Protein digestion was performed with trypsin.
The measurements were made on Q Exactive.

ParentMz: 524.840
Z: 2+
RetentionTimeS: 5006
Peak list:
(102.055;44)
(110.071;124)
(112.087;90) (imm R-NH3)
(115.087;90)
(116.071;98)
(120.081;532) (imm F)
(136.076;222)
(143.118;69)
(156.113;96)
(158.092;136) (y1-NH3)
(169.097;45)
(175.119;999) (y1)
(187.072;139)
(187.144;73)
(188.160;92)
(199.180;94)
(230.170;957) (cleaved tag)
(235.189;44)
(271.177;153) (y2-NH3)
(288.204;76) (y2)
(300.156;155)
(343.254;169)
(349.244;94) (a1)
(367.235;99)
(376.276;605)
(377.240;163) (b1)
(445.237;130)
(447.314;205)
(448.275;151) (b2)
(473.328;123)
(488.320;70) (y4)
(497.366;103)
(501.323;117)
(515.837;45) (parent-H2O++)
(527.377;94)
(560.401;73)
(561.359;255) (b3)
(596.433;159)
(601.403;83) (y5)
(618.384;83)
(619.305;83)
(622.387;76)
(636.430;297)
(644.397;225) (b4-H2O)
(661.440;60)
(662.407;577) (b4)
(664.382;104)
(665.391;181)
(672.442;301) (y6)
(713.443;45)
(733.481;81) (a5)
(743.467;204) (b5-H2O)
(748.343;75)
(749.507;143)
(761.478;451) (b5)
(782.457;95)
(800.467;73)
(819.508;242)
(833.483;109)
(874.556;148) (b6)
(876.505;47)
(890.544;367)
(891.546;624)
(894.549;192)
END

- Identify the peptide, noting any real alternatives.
    (tmt)-FALTVIR, almost certain, 99%

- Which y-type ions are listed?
  y1, y2, y4, y5 and y6.

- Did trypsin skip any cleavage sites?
  Zero.